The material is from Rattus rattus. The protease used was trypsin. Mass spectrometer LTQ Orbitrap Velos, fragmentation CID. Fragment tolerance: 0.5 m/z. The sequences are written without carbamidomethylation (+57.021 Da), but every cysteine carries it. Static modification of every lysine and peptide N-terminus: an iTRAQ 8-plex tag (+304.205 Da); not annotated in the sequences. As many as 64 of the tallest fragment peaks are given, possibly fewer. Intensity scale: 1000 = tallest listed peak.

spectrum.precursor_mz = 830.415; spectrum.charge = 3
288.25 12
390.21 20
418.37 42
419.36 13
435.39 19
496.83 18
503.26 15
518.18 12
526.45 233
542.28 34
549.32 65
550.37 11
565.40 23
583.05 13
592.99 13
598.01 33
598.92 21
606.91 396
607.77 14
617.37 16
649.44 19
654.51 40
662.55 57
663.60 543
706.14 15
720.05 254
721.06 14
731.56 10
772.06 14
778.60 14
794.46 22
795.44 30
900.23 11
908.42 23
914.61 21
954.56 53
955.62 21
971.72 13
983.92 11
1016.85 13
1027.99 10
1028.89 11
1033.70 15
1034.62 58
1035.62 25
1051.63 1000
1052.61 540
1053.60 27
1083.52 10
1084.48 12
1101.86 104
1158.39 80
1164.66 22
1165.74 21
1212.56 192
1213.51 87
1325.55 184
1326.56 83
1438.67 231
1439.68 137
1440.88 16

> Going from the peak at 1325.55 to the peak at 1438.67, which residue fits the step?
It works out to 113.12, which fits leucine or isoleucine (L/I) (residue mass 113.08).

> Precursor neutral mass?
Neutral mass = 3 × (m/z − 1.00728) = 2488.223 Da.

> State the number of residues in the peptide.
A total of 17 residues.

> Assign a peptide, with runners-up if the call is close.
IM[Oxidation]DNCEELIPEYLNFIR, high, 99%

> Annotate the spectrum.
y4 549.32, y5 662.55, y8 1051.63, y8++ 526.45, y9 1164.66, b1 418.37, b2 565.40, b4 794.46, b6++ 542.28, b7 1212.56, b7++ 606.91, b8 1325.55, b8++ 663.60, b9 1438.67, b9++ 720.05, b12++ 914.61, b15++ 1101.86, b16++ 1158.39, y8-NH3 1034.62, b8-H2O++ 654.51, b1 isotope 419.36, y4 isotope 550.37, y8-NH3 isotope 1035.62, y8 isotope 1052.61, b7 isotope 1213.51, b8 isotope 1326.56, b9 isotope 1439.68

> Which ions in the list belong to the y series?
y4, y5, y8 and y9.

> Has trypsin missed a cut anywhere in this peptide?
No missed cleavages.

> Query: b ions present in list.
b1, b2, b4, b6, b7, b8, b9, b12, b15 and b16.

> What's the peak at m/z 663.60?
Peak at m/z 663.60, assigned b8++: the first 8 residues (IMDNCEEL), charge 2+.